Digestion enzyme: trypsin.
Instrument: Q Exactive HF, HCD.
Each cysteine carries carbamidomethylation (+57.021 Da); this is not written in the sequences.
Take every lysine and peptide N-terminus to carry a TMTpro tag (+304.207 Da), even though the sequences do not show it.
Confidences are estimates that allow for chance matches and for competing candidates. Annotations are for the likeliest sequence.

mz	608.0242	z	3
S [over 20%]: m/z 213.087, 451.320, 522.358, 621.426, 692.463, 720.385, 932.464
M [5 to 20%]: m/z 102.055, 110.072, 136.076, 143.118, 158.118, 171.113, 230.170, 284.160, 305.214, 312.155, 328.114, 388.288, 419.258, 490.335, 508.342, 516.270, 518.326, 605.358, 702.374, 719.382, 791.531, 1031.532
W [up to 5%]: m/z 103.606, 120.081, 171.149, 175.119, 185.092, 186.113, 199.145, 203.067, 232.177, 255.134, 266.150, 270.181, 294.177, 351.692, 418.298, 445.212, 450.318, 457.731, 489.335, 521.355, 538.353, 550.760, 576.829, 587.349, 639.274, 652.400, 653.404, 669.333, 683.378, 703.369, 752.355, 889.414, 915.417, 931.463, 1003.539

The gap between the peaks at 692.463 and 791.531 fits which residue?
The spacing of 99.068 matches valine (V), whose residue mass is 99.068.

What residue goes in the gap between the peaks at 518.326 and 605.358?
Gap 87.032: serine (S), residue mass 87.032.

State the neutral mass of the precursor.
1821.051 Da. Working: subtract the proton mass 1.00728 from the m/z, then multiply by 3.

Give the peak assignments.
y1 = 451.320; y2 = 522.358; y3 = 621.426; y4 = 692.463; y5 = 791.531; b1 = 419.258; b2 = 518.326; b3 = 605.358; b4 = 720.385; b6 = 932.464; b7 = 1031.532; b3-H2O = 587.349; b4-H2O = 702.374; a2 = 490.335; a7 = 1003.539; internal-VA-CO = 143.118; internal-VA = 171.113; internal-VV-CO = 171.149; internal-DP-CO = 185.092; internal-VV = 199.145; internal-SD = 203.067; internal-DP = 213.087; internal-VVA = 270.181; internal-PDV = 312.155; internal-DPD = 328.114; whole tag = 305.214

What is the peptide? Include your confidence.
1. NVSDPDVVAVAK (very high)

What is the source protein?
Cysteine proteinase inhibitor 4 (CYS4, Q84WT8), residues 37 to 48; it is shared, with other genes numbering 1.

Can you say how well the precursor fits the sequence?
Using the theoretical m/z of 608.0237, one obtains an error of +0.8 ppm.

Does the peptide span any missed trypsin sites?
No.

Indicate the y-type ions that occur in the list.
y1, y2, y3, y4 and y5.